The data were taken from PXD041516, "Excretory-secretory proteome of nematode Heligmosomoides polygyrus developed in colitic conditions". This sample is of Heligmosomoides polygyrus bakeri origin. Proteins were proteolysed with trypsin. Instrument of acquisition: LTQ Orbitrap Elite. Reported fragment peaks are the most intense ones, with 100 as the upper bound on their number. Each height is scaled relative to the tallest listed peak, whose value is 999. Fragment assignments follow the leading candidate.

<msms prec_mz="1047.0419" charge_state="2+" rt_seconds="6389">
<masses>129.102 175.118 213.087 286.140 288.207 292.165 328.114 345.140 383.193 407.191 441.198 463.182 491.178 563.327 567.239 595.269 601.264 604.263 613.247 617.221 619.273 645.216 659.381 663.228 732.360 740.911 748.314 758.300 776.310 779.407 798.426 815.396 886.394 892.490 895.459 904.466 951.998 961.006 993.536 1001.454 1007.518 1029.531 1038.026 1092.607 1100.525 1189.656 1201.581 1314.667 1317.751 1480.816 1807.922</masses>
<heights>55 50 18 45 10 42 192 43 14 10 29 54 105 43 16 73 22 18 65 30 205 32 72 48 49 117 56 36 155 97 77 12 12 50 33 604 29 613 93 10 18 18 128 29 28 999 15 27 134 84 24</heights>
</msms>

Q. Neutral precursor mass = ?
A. 2092.069 Da, where the mass equals 2 times (m/z − 1.00728).

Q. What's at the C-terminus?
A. R (arginine).

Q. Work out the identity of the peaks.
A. 175.118 y1 +R, 288.207 y2 +I, 563.327 y4 +QF, 779.407 y6 +SE, 892.490 y7 +I, 993.536 y8 +T, 1092.607 y9 +V, 1189.656 y10 +P, 1317.751 y11 +K, 659.381 y11^2+, 1480.816 y12 +Y, 740.911 y12^2+, 798.426 y13^2+ +D, 1807.922 y15 +PD, 904.466 y15^2+, 961.006 y16^2+ +L, 286.140 b3 +GDL, 383.193 b4 +P, 613.247 b6 +DD, 776.310 b7 +Y, 1001.454 b9 +KP, 1100.525 b10 +V, 1201.581 b11 +T, 1314.667 b12 +I, 895.459 y15-H2O^2+, 951.998 y16-H2O^2+, 758.300 b7-H2O, 886.394 b8-H2O, 748.314 a7, 1038.026 parent-H2O^2+, 213.087 int PD, 292.165 int YK, 328.114 int PDD, 345.140 int SEQ, 407.191 int DYK, 441.198 int DLPD, 491.178 int PDDY, 619.273 int PDDYK

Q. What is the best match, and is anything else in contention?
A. GDLPDDYKPVTISEQFIR
How sure: 90%
Close rivals: nothing close

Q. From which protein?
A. Basement membrane proteoglycan (HPBE_LOCUS6494, A0A183FI25), residues 572 to 589.

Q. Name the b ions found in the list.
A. b3, b4, b6, b7, b9, b10, b11 and b12.